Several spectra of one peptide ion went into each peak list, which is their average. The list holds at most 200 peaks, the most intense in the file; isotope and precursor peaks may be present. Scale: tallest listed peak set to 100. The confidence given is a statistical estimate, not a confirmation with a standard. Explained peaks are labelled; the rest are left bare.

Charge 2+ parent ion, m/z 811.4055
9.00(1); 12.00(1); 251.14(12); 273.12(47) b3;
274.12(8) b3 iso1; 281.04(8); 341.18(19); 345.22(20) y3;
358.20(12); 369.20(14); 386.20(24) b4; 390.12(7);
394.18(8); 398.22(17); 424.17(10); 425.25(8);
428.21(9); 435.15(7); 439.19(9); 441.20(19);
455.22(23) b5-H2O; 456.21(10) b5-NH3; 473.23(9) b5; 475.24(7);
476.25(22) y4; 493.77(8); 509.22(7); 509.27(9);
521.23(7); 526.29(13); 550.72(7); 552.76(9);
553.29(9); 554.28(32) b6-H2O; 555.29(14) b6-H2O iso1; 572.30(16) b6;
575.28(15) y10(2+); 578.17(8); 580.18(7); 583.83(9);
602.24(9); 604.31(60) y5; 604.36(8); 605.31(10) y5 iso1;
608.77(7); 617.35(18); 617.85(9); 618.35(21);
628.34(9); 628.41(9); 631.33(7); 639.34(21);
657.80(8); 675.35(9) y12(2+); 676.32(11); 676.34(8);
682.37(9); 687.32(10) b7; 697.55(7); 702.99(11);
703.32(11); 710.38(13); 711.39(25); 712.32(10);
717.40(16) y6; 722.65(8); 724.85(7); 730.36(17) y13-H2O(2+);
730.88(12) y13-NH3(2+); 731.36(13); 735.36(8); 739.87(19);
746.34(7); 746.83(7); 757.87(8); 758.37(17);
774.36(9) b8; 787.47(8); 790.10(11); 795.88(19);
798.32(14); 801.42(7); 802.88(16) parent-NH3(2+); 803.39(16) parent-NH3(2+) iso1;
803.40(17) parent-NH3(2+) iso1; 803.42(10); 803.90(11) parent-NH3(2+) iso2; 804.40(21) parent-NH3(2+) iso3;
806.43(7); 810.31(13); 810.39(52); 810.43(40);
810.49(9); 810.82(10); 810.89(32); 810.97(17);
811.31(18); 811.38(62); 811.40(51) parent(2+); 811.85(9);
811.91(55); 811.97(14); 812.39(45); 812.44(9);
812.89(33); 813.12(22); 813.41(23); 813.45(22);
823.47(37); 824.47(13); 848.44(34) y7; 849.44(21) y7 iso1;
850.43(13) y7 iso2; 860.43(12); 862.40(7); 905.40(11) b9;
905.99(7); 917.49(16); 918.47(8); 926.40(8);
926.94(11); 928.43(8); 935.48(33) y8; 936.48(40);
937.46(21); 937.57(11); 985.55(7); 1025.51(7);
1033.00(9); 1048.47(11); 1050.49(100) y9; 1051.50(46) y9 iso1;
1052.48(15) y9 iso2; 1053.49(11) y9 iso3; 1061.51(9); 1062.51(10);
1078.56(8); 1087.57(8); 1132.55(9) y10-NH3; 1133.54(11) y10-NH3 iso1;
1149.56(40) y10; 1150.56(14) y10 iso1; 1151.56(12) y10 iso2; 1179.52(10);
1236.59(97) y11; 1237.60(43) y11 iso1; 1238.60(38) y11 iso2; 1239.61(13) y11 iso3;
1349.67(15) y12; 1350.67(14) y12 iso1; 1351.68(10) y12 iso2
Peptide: SGQISVDSMIQMLGR (very strong, 99%)
Modified residues: none
Formula: C66H116N20O23S2
Calculated monoisotopic mass: 1620.7964 Da
Cleavages seen: 10 of 14
Order taken from the database: S1-Q3, L13-R15

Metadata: The sample derives from Zea mays. Fragmentation was done with CID.